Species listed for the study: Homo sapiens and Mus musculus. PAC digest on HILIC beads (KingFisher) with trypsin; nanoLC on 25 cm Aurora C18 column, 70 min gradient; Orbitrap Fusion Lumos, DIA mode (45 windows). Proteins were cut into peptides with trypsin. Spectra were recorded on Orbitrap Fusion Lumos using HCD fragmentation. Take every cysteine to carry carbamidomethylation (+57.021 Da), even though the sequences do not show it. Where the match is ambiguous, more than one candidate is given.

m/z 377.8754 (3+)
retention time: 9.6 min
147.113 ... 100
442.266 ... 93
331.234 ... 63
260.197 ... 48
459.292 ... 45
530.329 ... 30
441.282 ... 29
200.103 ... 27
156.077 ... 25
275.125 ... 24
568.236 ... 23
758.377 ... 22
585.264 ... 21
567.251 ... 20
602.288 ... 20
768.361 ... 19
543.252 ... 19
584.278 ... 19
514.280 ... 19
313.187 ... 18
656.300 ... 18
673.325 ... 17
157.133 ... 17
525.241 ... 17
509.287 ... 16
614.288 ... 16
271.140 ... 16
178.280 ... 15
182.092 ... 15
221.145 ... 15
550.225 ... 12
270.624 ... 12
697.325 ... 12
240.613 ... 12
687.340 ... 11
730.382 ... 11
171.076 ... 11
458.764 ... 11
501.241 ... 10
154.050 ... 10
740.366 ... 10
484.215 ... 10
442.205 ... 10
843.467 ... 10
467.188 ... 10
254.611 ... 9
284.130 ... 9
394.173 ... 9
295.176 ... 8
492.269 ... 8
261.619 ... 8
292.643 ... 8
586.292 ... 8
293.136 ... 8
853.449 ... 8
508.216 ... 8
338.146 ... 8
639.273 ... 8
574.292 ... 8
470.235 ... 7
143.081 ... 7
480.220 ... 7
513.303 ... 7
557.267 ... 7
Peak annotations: 147.113 is y(1) +K; 260.197 is y(2) +I; 331.234 is y(3) +A; 459.292 is y(4) +Q; 530.329 is y(5) +A; 458.764 is y(8) 2+ +RET; 509.287 is y(9) 2+ +T; 501.241 is b(4); 602.288 is b(5) +T; 673.325 is b(6) +A; 441.282 is y(4)-H2O; 442.266 is y(4)-NH3; 513.303 is y(5)-NH3; 484.215 is b(4)-NH3; 584.278 is b(5)-H2O; 585.264 is b(5)-NH3; 292.643 is b(5)-H2O 2+; 293.136 is b(5)-NH3 2+; 656.300 is b(6)-NH3; 574.292 is a(5); 200.103 is int(AQ); 271.140 is int(AQA); 313.187 is int(QAI)
Candidate sequences:
* NTRETAQAIK | 99%
Formula: C46H82N16O17 | Calculated monoisotopic mass: 1130.6044 Da | Mass error: -0.0 ppm | Matched intensity: 55% | Measured neutral mass: 1130.604 Da | Stretches of unproven order: R3-E4